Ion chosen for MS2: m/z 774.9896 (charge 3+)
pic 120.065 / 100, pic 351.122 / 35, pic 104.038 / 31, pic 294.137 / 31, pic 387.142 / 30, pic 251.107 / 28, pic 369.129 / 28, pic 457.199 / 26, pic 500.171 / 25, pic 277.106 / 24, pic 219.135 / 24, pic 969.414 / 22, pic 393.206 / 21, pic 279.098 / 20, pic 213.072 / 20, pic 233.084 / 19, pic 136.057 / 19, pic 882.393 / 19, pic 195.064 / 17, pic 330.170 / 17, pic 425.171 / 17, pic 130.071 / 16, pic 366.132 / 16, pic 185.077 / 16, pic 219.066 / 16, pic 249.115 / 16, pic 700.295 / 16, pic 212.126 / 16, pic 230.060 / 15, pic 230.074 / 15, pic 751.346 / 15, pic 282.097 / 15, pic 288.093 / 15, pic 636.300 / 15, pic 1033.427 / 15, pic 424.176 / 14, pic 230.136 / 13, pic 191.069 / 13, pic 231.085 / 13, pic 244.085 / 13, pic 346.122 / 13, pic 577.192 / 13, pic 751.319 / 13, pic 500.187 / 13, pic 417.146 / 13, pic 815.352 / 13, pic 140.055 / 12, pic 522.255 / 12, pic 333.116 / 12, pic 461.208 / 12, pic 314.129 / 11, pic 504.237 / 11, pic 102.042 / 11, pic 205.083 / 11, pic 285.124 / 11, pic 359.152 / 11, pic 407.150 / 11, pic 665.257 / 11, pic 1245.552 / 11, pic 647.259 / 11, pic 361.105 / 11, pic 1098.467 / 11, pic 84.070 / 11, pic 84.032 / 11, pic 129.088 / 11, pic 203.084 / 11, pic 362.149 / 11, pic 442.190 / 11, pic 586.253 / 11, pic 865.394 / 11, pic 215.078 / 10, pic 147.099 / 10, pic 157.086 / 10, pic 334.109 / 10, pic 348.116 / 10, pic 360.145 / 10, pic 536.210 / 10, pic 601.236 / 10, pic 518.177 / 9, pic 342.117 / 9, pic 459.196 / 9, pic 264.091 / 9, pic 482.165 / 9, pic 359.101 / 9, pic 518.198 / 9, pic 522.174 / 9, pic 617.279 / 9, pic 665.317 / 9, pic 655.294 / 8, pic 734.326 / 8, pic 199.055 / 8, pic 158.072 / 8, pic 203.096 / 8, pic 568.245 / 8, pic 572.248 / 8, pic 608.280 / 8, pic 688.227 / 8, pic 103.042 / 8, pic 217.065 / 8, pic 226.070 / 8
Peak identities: y4 = 586.253, y5 +N = 700.295, b5 = 536.210, y4-CH4SO = 522.255, y4-H2O = 568.245, y5-CH4SO = 636.300, b5-H2O = 518.198, b6-H2O = 665.257
Leading candidate: ETSSMFVTMFESMDNEYM(ox)K - 60%

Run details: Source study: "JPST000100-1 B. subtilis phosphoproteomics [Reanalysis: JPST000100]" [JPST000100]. Sample from Bacillus subtilis. The sample: extract: phosphopeptide enrichment. The digest was prepared with trypsin. Instrument for these spectra: TripleTOF 5600.